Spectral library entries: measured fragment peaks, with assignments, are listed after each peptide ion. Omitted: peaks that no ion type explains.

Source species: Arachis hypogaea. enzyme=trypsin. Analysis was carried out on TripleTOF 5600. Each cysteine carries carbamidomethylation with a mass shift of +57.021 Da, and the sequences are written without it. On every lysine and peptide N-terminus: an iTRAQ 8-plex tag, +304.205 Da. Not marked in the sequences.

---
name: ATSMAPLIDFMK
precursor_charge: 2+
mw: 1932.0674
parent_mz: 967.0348
x: [305.216, 376.249, 451.324, 477.297, 695.372, 729.433, 766.414, 958.525, 1089.624, 1167.661, 1204.669, 1238.718, 1351.743]
RelativeIntensity: [0.404, 0.655, 1.000, 0.227, 0.443, 0.299, 0.400, 0.253, 0.198, 0.179, 0.291, 0.214, 0.171]
label: ["intact tag", "b1", "y1", "b2", "b4", "y3", "b5", "precursor-NH3++", "b8", "y7", "b9", "y8", "b10"]
Chance of being right: 0.99

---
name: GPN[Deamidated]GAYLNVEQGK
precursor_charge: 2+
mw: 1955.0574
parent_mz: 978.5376
x: [362.230, 451.321, 508.343, 574.314, 631.346, 702.360, 765.446, 864.514, 865.444, 969.535, 1092.547, 1191.631, 1320.670, 1382.752, 1594.826, 1956.068]
RelativeIntensity: [0.061, 0.031, 0.013, 0.039, 0.014, 0.019, 0.026, 0.011, 0.016, 0.014, 0.013, 0.015, 0.011, 0.010, 0.018, 1.000]
label: ["b1", "y1", "y2", "b3", "b4", "b5", "y4", "y5", "b6", "precursor-H2O++", "b8", "b9", "b10", "y10", "y12", "precursor"]
Chance of being right: 0.95